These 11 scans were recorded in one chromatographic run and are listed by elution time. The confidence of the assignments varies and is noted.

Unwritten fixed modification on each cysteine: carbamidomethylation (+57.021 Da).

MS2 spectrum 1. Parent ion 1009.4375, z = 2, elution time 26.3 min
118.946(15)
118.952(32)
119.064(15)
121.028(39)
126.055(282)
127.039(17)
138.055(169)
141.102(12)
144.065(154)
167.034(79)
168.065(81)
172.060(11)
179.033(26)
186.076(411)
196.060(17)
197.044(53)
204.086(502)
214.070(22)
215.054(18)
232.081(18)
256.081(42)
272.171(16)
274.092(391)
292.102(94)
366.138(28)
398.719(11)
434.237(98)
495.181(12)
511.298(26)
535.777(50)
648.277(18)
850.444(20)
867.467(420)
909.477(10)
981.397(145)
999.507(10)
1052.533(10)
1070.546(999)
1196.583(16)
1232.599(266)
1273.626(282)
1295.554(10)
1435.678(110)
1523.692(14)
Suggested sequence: none found
Neutral mass: 2016.860 Da

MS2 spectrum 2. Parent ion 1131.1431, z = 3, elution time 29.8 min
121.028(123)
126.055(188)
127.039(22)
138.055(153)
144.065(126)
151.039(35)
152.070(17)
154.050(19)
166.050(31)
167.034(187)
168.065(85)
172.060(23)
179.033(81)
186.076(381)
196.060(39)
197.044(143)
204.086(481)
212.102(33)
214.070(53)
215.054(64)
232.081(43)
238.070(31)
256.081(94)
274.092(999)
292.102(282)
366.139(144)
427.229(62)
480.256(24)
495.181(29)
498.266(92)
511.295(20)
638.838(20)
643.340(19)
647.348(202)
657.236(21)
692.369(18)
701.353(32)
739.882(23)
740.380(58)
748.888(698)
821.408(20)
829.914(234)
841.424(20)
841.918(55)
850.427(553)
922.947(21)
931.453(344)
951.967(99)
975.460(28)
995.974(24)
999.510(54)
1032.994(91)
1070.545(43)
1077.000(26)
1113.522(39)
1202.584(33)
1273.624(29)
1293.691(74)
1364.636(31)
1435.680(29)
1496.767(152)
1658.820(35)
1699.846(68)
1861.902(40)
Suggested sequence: unassigned
Neutral mass: 3390.407 Da

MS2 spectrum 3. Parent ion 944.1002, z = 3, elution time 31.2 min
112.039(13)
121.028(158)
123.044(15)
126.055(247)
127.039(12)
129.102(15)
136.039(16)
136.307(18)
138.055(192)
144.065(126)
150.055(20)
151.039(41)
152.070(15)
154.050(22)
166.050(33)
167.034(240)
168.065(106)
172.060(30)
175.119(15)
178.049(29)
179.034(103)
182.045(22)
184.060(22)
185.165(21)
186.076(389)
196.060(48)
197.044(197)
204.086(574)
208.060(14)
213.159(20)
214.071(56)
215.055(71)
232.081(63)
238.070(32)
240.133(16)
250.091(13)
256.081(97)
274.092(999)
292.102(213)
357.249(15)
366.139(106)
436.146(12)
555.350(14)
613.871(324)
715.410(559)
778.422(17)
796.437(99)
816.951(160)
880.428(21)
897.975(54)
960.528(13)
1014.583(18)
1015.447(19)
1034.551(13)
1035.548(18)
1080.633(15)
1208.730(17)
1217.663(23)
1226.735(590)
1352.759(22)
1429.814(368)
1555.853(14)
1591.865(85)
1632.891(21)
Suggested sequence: LVEKTTPTPLK with O-linked sugar of composition HexNAc2Hex2NeuAc3 (+1603.551 Da); the site is not settled (90%)
Neutral mass: 2829.279 Da
Peak identities: 129.102: y1-H2O, 138.055: ox HexNAc fragment, 144.065: ox HexNAc fragment, 168.065: ox HexNAc-2H2O, 185.165: a2, 186.076: ox HexNAc-H2O, 204.086: ox HexNAc, 213.159: b2, 274.092: ox NeuAc-H2O, 292.102: ox NeuAc, 357.249: y3, 366.139: ox HexHexNAc, 555.350: y5, 613.871: Y0 2+, 715.410: Y1 2+, 1014.583: y9, 1080.633: b10, 1226.735: Y0, 1429.814: Y1

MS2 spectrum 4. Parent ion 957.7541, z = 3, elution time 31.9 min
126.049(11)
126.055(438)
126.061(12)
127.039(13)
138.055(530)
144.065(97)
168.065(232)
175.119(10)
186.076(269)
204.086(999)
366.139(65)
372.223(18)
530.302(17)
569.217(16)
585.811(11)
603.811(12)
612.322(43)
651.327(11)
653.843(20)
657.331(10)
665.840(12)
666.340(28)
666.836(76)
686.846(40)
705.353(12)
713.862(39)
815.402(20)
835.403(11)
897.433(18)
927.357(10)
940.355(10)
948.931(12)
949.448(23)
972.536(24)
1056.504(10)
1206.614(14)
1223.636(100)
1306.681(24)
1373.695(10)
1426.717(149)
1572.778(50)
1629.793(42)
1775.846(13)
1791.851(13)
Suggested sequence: N(HexNAc5Hex3Fuc1)HTLEVSAPQK (90%)
Calculated monoisotopic mass: 2870.2438 Da
Neutral mass: 2870.240 Da
Peak identities: 138.055: ox HexNAc fragment, 144.065: ox HexNAc fragment, 168.065: ox HexNAc-2H2O, 186.076: ox HexNAc-H2O, 204.086: ox HexNAc, 366.139: ox HexHexNAc, 372.223: y3, 530.302: y5, 612.322: Y0 2+, 713.862: Y1 2+, 815.402: Y2 2+, 835.403: b8-NH3, 972.536: y9, 1223.636: Y0, 1426.717: Y1, 1572.778: Y1+Fuc, 1629.793: Y2, 1775.846: Y2+Fuc, 1791.851: Y3

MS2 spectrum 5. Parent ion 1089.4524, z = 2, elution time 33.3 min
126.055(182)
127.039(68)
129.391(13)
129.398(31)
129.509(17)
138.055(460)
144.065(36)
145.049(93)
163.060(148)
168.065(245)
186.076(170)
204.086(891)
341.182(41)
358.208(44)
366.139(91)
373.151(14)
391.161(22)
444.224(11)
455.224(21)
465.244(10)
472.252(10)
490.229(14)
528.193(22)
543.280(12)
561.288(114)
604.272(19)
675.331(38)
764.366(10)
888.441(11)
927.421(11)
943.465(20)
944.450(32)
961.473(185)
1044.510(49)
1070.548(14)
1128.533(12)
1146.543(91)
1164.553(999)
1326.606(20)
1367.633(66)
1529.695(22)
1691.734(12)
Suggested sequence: EFNVNPN(HexNAc2Hex5)K (90%)
Calculated monoisotopic mass: 2176.8894 Da
Neutral mass: 2176.890 Da
Peak identities: 138.055: ox HexNAc fragment, 144.065: ox HexNAc fragment, 168.065: ox HexNAc-2H2O, 186.076: ox HexNAc-H2O, 204.086: ox HexNAc, 341.182: y3-NH3, 358.208: y3, 366.139: ox HexHexNAc, 373.151: b3-H2O, 391.161: b3, 455.224: y4-NH3, 472.252: y4, 490.229: b4, 528.193: ox Hex2HexNAc, 604.272: b5, 961.473: Y0, 1164.553: Y1, 1367.633: Y2, 1529.695: Y3, 1691.734: Y4

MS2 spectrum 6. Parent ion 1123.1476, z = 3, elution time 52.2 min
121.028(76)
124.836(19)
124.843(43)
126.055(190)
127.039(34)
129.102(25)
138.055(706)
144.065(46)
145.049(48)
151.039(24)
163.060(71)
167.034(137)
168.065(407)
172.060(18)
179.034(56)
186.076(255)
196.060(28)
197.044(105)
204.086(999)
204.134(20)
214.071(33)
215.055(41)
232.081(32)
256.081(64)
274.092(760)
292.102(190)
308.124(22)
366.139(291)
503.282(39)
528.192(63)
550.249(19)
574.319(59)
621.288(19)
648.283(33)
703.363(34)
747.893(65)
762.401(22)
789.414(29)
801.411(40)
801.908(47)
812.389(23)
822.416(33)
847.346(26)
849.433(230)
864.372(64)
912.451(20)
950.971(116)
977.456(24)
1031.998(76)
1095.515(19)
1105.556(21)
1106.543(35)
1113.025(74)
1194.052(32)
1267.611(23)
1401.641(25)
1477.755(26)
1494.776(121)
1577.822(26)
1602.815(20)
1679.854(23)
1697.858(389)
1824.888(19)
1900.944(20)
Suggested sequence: VKLDN(HexNAc3Hex6NeuAc1)YSTQELGK (90%)
Calculated monoisotopic mass: 3366.4231 Da
Neutral mass: 3366.421 Da
Peak identities: 129.102: y1-H2O, 138.055: ox HexNAc fragment, 144.065: ox HexNAc fragment, 168.065: ox HexNAc-2H2O, 186.076: ox HexNAc-H2O, 204.086: ox HexNAc, 204.134: y2, 274.092: ox NeuAc-H2O, 292.102: ox NeuAc, 366.139: ox HexHexNAc, 528.192: ox Hex2HexNAc, 574.319: y5, 747.893: Y0 2+, 762.401: y7, 849.433: Y1 2+, 950.971: Y2 2+, 1031.998: Y3 2+, 1113.025: Y4 2+, 1194.052: Y5 2+, 1267.611: y11, 1494.776: Y0, 1697.858: Y1, 1900.944: Y2

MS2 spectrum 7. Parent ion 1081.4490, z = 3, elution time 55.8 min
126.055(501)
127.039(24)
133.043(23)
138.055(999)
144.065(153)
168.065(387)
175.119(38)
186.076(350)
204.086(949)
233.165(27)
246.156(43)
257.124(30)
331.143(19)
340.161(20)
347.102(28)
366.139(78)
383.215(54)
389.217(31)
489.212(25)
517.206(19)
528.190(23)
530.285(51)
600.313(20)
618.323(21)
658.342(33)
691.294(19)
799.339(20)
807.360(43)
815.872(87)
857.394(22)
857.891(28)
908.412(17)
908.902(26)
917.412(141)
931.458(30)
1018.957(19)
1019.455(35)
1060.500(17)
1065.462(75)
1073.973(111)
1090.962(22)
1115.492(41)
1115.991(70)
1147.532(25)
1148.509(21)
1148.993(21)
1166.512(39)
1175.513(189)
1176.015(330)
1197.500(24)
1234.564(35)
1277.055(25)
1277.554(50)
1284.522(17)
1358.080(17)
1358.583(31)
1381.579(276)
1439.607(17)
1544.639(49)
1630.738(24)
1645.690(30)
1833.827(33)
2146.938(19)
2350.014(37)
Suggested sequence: GLCGEPGQN(HexNAc3Hex3)SSECLQFHAR (90%)
Calculated monoisotopic mass: 3241.3286 Da
Neutral mass: 3241.325 Da
Peak identities: 133.043: imm. C(cam), 138.055: ox HexNAc fragment, 144.065: ox HexNAc fragment, 168.065: ox HexNAc-2H2O, 175.119: y1, 186.076: ox HexNAc-H2O, 204.086: ox HexNAc, 246.156: y2, 331.143: b3, 347.102: internal CGE, 366.139: ox HexHexNAc, 383.215: y3, 389.217: internal LQF, 489.212: a5, 517.206: b5, 528.190: ox Hex2HexNAc, 530.285: y4, 658.342: y5, 799.339: b8, 807.360: y14-NH3 2+, 815.872: y14 2+, 908.902: y16 2+, 931.458: y7, 1060.500: y8, 1073.973: Y0 2+, 1147.532: y9, 1175.513: Y1 2+, 1176.015: Y1 2+ 13C, 1234.564: y10, 1277.055: Y2 2+, 1277.554: Y2 2+ 13C, 1358.080: Y3 2+, 1358.583: Y3 2+ 13C, 1630.738: y14, 2146.938: Y0, 2350.014: Y1

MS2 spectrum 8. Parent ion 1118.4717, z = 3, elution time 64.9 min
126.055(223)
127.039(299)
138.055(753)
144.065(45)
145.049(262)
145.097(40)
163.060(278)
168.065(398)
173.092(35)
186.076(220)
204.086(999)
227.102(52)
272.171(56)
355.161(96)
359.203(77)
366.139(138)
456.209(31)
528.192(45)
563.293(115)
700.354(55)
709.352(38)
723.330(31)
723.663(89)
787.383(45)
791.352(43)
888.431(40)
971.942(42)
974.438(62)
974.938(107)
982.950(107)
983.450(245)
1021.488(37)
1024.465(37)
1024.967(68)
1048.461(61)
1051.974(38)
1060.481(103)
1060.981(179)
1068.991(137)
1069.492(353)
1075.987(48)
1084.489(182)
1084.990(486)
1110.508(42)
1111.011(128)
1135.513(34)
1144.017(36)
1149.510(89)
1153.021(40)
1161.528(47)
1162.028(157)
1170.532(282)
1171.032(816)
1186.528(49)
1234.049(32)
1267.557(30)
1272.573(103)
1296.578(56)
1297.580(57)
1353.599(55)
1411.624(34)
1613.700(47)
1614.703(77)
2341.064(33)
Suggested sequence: ATPEQTVN(HexNAc2Hex5)FTCTSHGFSPR (90%)
Calculated monoisotopic mass: 3352.3923 Da
Neutral mass: 3352.393 Da
Peak identities: 138.055: ox HexNAc fragment, 144.065: ox HexNAc fragment, 145.097: a2, 168.065: ox HexNAc-2H2O, 173.092: b2, 186.076: ox HexNAc-H2O, 204.086: ox HexNAc, 227.102: internal PE, 272.171: y2, 355.161: internal PEQ, 359.203: y3, 366.139: ox HexHexNAc, 456.209: internal TPEQ, 528.192: ox Hex2HexNAc, 563.293: y5, 700.354: y6, 709.352: b7-H2O, 787.383: y7, 888.431: y8, 974.438: y17-NH3 2+, 974.938: y17-NH3 2+ 13C, 982.950: y17 2+, 983.450: y17 2+ 13C, 1024.465: y18-H2O 2+, 1024.967: y18-NH3 2+, 1048.461: y9, 1068.991: Y0 2+, 1149.510: y10, 1170.532: Y1 2+, 1296.578: y11, 1297.580: y11 13C, 1613.700: b15-H2O, 1614.703: b15-H2O 13C

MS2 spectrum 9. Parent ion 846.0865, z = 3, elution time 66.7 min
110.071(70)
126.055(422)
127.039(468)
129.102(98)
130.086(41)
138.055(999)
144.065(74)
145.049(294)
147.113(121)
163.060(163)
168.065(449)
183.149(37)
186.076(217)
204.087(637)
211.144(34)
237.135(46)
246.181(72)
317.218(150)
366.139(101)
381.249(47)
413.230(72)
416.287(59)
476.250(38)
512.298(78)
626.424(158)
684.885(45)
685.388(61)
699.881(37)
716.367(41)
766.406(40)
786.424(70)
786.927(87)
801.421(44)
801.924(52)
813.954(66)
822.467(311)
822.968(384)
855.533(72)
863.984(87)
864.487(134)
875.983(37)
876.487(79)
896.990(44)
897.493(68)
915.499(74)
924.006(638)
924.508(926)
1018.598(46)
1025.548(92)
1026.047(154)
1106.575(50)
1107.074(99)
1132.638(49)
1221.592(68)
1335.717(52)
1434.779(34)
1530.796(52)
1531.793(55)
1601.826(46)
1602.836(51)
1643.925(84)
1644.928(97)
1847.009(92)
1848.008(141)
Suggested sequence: KFHVN(HexNAc2Hex3)YTQPLVAVK (90%)
Calculated monoisotopic mass: 2535.2367 Da
Neutral mass: 2535.238 Da
Peak identities: 110.071: imm. H, 129.102: y1-H2O, 130.086: y1-NH3, 138.055: ox HexNAc fragment, 144.065: ox HexNAc fragment, 147.113: y1, 168.065: ox HexNAc-2H2O, 183.149: internal PL-CO, 186.076: ox HexNAc-H2O, 204.087: ox HexNAc, 211.144: internal PL, 237.135: internal HV, 246.181: y2, 317.218: y3, 366.139: ox HexHexNAc, 381.249: internal PLVA, 413.230: b3, 416.287: y4, 512.298: b4, 626.424: y6, 684.885: y12 2+, 685.388: y12 2+ 13C, 699.881: b12 2+, 822.467: Y0 2+, 822.968: Y0 2+ 13C, 855.533: y8, 924.006: Y1 2+, 924.508: Y1 2+ 13C, 1018.598: y9, 1025.548: Y2 2+, 1026.047: Y2 2+ 13C, 1106.575: Y3 2+, 1107.074: Y3 2+ 13C, 1132.638: y10, 1643.925: Y0, 1644.928: Y0 13C, 1847.009: Y1, 1848.008: Y1 13C

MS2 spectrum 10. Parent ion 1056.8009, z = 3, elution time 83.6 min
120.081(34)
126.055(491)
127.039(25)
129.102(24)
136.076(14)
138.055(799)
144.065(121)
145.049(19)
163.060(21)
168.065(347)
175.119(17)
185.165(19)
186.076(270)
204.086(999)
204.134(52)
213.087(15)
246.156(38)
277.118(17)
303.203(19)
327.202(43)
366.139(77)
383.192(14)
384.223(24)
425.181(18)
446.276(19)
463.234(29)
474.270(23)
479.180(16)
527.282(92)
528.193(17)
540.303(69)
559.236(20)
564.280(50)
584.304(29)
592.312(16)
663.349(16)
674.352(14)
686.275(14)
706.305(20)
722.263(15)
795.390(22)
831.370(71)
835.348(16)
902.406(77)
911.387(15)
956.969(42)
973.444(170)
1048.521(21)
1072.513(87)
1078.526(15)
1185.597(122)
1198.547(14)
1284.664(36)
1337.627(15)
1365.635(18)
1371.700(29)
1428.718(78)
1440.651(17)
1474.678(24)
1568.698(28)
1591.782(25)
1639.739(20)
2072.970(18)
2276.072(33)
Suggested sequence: VINFYAGANQSMNVTCVGK, carrying an N-glycan of composition HexNAc3Hex3 (+1095.397 Da) at an undetermined site (90%)
Neutral mass: 3167.381 Da
Peak identities: 120.081: imm. F, 129.102: y1-H2O, 136.076: imm. Y, 138.055: ox HexNAc fragment, 144.065: ox HexNAc fragment, 168.065: ox HexNAc-2H2O, 185.165: a2, 186.076: ox HexNAc-H2O, 204.086: ox HexNAc, 204.134: y2, 303.203: y3, 327.202: b3, 366.139: ox HexHexNAc, 425.181: internal NFY, 446.276: a4, 463.234: y4, 474.270: b4, 528.193: ox Hex2HexNAc, 564.280: y5, 663.349: y6, 1078.526: b10, 1365.635: y13, 2072.970: Y0, 2276.072: Y1

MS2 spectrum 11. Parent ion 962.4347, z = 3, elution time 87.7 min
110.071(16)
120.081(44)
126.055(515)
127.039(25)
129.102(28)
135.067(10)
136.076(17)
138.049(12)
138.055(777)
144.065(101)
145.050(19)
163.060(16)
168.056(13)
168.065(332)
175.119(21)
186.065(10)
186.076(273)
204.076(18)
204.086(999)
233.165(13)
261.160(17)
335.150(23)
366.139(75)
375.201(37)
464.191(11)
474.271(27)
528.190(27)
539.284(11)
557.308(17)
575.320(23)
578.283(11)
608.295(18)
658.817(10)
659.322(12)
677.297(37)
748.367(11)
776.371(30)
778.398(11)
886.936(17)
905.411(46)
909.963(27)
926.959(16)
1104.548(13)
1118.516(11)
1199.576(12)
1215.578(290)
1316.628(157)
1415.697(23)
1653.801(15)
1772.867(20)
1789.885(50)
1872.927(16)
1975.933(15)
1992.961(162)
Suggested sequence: FLN(HexNAc3Hex3)VTPNVEVNVECR (90%)
Calculated monoisotopic mass: 2884.2795 Da
Neutral mass: 2884.282 Da
Peak identities: 120.081: imm. F, 138.055: ox HexNAc fragment, 144.065: ox HexNAc fragment, 168.065: ox HexNAc-2H2O, 175.119: y1, 186.076: ox HexNAc-H2O, 204.086: ox HexNAc, 233.165: a2, 261.160: b2, 335.150: y2, 366.139: ox HexHexNAc, 375.201: b3, 464.191: y3, 474.271: b4, 528.190: ox Hex2HexNAc, 539.284: internal PNVEV, 557.308: b5-H2O, 575.320: b5, 608.295: y10 2+, 658.817: y11 2+, 659.322: y11 2+ 13C, 677.297: y5, 776.371: y6, 905.411: y7, 1118.516: y9, 1215.578: y10, 1316.628: y11, 1415.697: y12, 1789.885: Y0, 1992.961: Y1

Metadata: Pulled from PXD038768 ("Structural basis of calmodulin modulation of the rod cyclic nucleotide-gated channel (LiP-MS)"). The sample was prepared from Bos taurus. Limited proteolysis coupled to mass spectrometry (LiP-MS) was used to map structural changes in the rod cyclic nucleotide-gated channel when it binds calmodulin, directly in native bovine rod outer segment membranes. Membrane suspensions were incubated with increasing amounts of calmodulin (0-3 ug) and briefly digested with proteinase K (LiP), or mock-treated with water as trypsin-only controls, in quadruplicates. The sample: material: rod outer segment membranes. The protein sample was treated with trypsin for digestion. MS2 spectra: HCD, acquired on Orbitrap Exploris 480.